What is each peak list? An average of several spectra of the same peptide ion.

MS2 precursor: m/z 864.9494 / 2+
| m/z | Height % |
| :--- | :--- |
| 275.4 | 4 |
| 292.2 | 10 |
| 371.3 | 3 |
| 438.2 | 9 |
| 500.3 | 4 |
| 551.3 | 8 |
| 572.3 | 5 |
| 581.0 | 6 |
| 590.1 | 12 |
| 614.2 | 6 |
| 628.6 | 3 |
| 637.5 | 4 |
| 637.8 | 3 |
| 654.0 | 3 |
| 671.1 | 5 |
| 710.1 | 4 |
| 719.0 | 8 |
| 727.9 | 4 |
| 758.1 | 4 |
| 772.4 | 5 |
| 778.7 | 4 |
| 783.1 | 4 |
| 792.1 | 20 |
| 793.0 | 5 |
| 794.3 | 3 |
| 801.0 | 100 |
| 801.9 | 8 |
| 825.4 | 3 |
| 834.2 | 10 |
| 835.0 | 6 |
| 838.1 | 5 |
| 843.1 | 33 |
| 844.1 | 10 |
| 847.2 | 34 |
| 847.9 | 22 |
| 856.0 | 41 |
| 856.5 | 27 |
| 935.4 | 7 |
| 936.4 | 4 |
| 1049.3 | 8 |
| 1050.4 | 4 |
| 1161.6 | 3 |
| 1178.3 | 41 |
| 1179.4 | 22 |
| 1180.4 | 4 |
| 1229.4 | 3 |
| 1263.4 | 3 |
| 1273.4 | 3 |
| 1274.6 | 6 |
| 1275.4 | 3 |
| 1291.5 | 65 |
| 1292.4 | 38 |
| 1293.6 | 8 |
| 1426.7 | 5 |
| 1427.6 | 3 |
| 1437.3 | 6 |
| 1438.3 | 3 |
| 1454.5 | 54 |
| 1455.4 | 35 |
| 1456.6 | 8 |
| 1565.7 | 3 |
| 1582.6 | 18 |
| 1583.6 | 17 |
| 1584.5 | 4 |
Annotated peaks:
- 438.2: y3
- 551.3: y4
- 590.1: b10(2+)
- 614.2: b5
- 671.1: b6
- 794.3: y6
- 856.0: precursor-18(2+)
- 856.5: precursor-17(2+)
- 935.4: b8
- 936.4: b8 13C
- 1049.3: b9
- 1050.4: b9 13C
- 1178.3: b10
- 1179.4: b10 13C
- 1229.4: y10
- 1263.4: a11
- 1273.4: b11-18
- 1291.5: b11
- 1292.4: b11 13C
- 1454.5: b12
- 1455.4: b12 13C
- 1565.7: b13-17
- 1582.6: b13
- 1583.6: b13 13C
Likeliest peptide: TLRENGTYNEIYKK
Probability: 0.99
Other possibilities: none
Mods: none; Share of listed intensity explained: 53%; Organism: Escherichia coli; Residues whose order the peaks leave open: T1-E4, T7-Y8

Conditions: The sample was obtained from Escherichia coli. Fragmentation type: CID. Expect fragment mass errors of up to 0.5 m/z.